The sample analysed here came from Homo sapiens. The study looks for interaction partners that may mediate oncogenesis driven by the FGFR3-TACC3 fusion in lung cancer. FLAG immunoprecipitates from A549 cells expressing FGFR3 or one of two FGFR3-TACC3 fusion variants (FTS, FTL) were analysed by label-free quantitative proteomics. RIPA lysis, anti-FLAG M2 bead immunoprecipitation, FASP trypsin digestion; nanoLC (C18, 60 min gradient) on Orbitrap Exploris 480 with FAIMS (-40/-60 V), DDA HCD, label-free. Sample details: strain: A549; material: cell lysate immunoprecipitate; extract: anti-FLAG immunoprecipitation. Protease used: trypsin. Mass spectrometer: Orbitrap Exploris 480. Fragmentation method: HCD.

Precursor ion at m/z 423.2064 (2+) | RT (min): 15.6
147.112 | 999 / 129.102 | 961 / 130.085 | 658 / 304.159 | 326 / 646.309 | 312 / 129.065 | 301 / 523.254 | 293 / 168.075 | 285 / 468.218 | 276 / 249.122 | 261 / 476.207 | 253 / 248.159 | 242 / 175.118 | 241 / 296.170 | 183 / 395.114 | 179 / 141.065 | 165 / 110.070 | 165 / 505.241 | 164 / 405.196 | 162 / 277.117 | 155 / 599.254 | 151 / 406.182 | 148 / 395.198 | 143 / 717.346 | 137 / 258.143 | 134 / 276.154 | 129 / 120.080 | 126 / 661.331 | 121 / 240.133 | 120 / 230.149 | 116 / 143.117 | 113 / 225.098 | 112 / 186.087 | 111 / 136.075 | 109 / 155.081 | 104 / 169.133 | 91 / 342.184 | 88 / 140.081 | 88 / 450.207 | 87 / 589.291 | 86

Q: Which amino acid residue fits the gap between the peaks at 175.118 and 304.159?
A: The peaks are 129.041 apart, matching glutamate (E) with residue mass 129.043.

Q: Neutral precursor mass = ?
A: With 1.00728 as the proton mass, (m/z − 1.00728) × 2 = 844.398 Da.

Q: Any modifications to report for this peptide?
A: None to report.

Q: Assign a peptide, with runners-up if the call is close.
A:
1. GAAGLGDER, probability 0.99

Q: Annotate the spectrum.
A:
m/z 129.065: b2+
m/z 175.118: y1+
m/z 304.159: y2+
m/z 476.207: y4+
m/z 589.291: y5+
m/z 646.309: y6+
m/z 717.346: y7+

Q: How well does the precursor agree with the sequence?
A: That is an error of -6.7 ppm, since the calculated m/z is 423.2092.